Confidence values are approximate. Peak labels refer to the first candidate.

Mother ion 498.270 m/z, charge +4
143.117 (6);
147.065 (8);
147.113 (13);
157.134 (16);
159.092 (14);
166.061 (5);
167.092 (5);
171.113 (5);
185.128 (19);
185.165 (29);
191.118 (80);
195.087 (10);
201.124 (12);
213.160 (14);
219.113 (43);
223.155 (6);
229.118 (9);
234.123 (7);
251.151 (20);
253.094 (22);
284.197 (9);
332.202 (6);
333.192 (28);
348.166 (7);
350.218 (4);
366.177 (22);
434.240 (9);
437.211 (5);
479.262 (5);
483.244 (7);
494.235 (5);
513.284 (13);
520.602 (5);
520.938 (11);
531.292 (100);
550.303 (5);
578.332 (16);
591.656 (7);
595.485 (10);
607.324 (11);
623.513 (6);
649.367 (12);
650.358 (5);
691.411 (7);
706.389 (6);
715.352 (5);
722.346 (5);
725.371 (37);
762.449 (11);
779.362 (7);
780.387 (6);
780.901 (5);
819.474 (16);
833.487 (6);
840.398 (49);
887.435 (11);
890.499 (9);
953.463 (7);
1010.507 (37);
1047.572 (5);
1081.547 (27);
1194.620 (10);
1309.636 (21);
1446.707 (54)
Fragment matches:
| m/z | ion |
|---|---|
| 531.292 | y4 |
| 191.118 | a2 |
| 1446.707 | y13 |
| 840.398 | y7 |
| 219.113 | b2 |
| 1010.507 | y9 |
| 725.371 | y6 |
| 185.165 | internal-LV-CO |
| 333.192 | y2 |
| 1081.547 | y10 |
| 253.094 | internal-HD |
| 366.177 | internal-LHD |
| 1309.636 | y12 |
| 251.151 | internal-LH |
| 185.128 | internal-AL |
| 157.134 | internal-AL-CO |
| 213.160 | internal-LV |
| 159.092 | Imm-W |
| 147.113 | y1 |
| 513.284 | y4-H2O |
| 201.124 | internal-DL-CO |
| 195.087 | internal-GH |
| 1194.620 | y11 |
| 434.240 | y3 |
| 284.197 | internal-ALV |
| 229.118 | internal-DL |
| 223.155 | internal-LH-CO |
| 143.117 | internal-GL-CO |
| 332.202 | b3 |
| 167.092 | internal-GH-CO |
| 171.113 | internal-GL |
| 520.602 | y14^3 |
| 479.262 | internal-LHDL |
| 715.352 | y13-NH3^2 |
| 350.218 | internal-VLH |
Matches: {"FALVLHDLAGLDGHPTWK": "firm, 99%"}
Intensity explained: 77% | Bonds covered: 14 of 17 | Protein: Uncharacterized protein (SMACR_04104, A0A8S8ZM14) | Organism: Sordaria macrospora | Residues the ladder does not order: F1-A2, G10-L11, G13-H14

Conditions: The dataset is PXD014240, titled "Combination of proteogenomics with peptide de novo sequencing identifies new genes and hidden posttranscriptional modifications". This one is from Sordaria macrospora. Peptides were produced with trypsin as the protease.